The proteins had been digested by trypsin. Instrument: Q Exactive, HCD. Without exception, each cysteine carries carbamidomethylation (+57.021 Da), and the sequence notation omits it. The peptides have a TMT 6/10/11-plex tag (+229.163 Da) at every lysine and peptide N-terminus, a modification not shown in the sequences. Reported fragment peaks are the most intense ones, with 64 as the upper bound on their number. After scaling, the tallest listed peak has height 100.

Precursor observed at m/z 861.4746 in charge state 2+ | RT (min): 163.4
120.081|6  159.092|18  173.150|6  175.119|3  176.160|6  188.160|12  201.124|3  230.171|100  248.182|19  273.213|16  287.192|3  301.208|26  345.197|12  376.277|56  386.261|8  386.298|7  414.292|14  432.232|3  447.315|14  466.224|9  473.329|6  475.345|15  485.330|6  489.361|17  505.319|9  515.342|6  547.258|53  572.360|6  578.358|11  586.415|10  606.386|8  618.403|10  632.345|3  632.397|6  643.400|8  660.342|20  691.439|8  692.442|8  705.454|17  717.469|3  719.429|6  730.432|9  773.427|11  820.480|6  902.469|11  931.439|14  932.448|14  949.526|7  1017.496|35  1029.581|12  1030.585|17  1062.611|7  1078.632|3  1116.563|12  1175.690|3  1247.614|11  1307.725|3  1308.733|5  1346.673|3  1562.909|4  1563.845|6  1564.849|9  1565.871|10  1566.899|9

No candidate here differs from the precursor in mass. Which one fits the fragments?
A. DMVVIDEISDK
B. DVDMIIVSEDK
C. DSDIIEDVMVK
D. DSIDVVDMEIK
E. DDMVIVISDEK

(C)
The matched b and y ions number 4 for A, 3 for B, 18 for C, 8 for D and 5 for E.

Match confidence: firm
Peak identities: 230.171 is intact tag, 345.197 is b1+, 376.277 is y1+, 432.232 is b2+, 475.345 is y2+, 547.258 is b3+, 606.386 is y3+, 632.345 is a4+, 660.342 is b4+, 705.454 is y4+, 773.427 is b5+, 820.480 is y5+, 902.469 is b6+, 949.526 is y6+, 1017.496 is b7+, 1062.611 is y7+, 1116.563 is b8+, 1175.690 is y8+, 1247.614 is b9+, 1346.673 is b10+